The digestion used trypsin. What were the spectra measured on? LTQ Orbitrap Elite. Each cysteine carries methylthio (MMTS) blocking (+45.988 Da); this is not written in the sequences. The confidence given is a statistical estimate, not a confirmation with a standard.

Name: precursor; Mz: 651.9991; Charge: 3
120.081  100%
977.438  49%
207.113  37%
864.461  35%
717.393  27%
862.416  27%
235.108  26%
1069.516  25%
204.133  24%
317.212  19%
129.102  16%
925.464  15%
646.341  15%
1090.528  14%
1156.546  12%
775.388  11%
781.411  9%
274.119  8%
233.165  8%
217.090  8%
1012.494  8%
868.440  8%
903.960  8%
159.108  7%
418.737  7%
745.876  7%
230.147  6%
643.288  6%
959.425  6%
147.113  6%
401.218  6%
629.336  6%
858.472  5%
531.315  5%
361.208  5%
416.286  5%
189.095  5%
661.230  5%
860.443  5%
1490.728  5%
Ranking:
1. FSTKPGVFLDSEDDVIGK (0.99)
Formula: C88H136N20O30
Monoisotopic mass: 1952.9731 Da
Precursor mass error: +1.2 ppm
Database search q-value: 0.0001
Peptide ends: one end was not made by the enzyme
Order taken from the database: T3-K4, P5-V7, V15-I16
Ion assignments:
147.11: y1
204.13: y2
416.29: y4
531.32: y5
646.34: y6
775.39: y7
862.42: y8
977.44: y9
1090.53: y10
1490.73: y14
745.88: y14^2
860.44: y16^2
903.96: y17^2
235.11: b2
717.39: b7
864.46: b8
129.10: y1-H2O
959.43: y9-H2O
207.11: a2
401.22: int(PGVF)
120.08: Imm-F